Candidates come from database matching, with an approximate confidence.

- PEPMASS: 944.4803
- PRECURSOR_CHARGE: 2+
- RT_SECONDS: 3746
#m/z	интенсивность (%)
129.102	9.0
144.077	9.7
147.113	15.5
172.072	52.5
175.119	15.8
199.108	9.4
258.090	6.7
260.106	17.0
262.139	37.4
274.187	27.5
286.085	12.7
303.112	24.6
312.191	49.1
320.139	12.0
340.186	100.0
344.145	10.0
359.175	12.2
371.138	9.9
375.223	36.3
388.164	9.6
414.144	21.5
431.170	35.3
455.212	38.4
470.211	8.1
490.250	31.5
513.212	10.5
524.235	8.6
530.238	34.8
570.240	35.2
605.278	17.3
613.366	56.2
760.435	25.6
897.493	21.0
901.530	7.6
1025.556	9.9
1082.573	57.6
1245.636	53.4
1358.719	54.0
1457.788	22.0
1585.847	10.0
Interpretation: (carb)-QMQVLYGQHFPIEVR
Estimated confidence: 0.99
Alternative assignments: nothing close
Modified residues: carbamylation on the N-terminus
Formula: C85H130N24O23S
Calculated mass: 1886.9461 Da
Mass error: -0.0 ppm
Cleavages seen: 12 of 14
Measured neutral mass: 1886.946 Da
Residues the ladder does not order: P11-E13
Annotation:
y1	175.119
y2	274.187
y5	613.366
y6	760.435
y7	897.493
y8	1025.556
y9	1082.573
y10	1245.636
y11	1358.719
y12	1457.788
y13	1585.847
b1	172.072
b2	303.112
b3	431.170
b4	530.238
b2-NH3	286.085
b3-NH3	414.144
b4-NH3	513.212
a1	144.077
internal MQ	260.106
internal PIE	340.186
internal MQV	359.175
internal GQHF	470.211

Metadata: Sample organism: Homo sapiens. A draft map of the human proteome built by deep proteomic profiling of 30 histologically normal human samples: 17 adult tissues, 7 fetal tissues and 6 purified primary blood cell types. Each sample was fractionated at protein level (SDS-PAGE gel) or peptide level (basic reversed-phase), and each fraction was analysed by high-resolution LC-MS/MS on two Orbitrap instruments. Conditions of this sample: clinical group: histologically normal; time: adult; material: CD4+ T cells; extract: basic reversed-phase peptide fractionation; method: basic reversed-phase fractionation, LTQ Orbitrap Elite; fraction: 16. Cleavage enzyme: trypsin. Fragmentation technique: HCD.